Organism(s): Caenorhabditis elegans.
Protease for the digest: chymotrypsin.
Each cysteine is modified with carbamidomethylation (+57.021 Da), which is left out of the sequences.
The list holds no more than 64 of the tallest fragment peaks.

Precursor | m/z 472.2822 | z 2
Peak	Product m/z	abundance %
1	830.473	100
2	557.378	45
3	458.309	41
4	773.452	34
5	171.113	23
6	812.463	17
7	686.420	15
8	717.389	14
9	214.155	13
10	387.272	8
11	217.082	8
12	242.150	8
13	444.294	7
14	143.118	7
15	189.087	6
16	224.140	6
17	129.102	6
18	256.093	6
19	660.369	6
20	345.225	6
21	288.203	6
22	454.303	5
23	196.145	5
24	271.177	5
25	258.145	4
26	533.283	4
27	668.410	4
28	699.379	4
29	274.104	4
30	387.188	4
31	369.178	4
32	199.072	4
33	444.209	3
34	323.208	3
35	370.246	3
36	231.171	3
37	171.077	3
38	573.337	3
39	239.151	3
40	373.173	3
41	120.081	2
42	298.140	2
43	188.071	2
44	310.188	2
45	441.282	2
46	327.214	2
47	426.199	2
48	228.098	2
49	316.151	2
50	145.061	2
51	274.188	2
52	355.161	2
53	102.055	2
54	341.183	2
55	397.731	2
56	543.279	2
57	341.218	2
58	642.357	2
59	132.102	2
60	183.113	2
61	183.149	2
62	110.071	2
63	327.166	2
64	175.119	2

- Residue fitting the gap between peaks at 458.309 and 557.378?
  The interval measures 99.069 and matches valine (V), residue mass 99.068.

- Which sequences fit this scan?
  IGSEVAVRL
How sure: confident, 99%

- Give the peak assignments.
  y1+ = 132.102; y2+ = 288.203; y3+ = 387.272; y4+ = 458.309; y5+ = 557.378; y6+ = 686.420; y7+ = 773.452; y8+ = 830.473; b2+ = 171.113; b3+ = 258.145; b4+ = 387.188; b8+ = 812.463; y2-NH3+ = 271.177; y3-NH3+ = 370.246; y4-NH3+ = 441.282; y6-H2O+ = 668.410; b4-H2O+ = 369.178; b8-H2O++ = 397.731; a2+ = 143.118; internal-GS = 145.061; internal-SE-CO = 189.087; internal-SE-H2O = 199.072; internal-SE = 217.082; internal-GSE-H2O = 256.093; internal-GSE = 274.104; internal-SEV-H2O = 298.140; internal-SEV = 316.151; internal-AVR = 327.214; internal-GSEV = 373.173; immonium E = 102.055

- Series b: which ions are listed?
  b2, b3, b4 and b8.

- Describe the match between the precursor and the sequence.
  Calc. m/z 472.2822, error 0.0 ppm.